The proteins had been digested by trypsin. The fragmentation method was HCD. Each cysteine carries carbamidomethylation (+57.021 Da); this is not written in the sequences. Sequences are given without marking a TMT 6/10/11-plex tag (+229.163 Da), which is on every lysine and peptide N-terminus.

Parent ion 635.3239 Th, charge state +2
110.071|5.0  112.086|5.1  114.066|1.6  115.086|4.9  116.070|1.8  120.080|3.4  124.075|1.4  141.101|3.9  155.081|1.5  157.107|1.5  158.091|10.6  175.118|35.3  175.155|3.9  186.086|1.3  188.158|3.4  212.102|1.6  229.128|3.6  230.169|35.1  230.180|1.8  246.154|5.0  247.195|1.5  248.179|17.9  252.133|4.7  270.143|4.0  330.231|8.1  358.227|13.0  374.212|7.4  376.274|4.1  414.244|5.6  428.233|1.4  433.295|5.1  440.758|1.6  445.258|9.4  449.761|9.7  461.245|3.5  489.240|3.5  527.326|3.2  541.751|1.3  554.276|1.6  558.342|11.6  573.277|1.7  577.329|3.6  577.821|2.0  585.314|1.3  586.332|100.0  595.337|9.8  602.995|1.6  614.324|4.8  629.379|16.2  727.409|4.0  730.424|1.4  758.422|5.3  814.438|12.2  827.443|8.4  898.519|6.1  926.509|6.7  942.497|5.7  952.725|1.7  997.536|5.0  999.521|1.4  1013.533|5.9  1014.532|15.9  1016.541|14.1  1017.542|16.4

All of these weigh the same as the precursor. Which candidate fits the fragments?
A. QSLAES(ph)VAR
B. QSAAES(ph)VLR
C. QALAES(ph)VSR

A (QSLAES(ph)VAR).

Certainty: secure, 99%
Annotated peaks: 112.086: imm(R-NH3); 157.107: y1-H2O; 158.091: y1-NH3; 175.118: y1; 229.128: y2-NH3; 230.169: whole tag; 246.154: y2; 330.231: a1; 358.227: b1; 414.244: y4-H3PO4; 428.233: b2-NH3; 445.258: b2; 558.342: b3; 586.332: parent-H3PO4 2+; 614.324: y6-H3PO4; 629.379: b4; 727.409: y7-H3PO4; 730.424: a5; 758.422: b5; 814.438: y8-H3PO4; 827.443: b6-H3PO4; 926.509: b7-H3PO4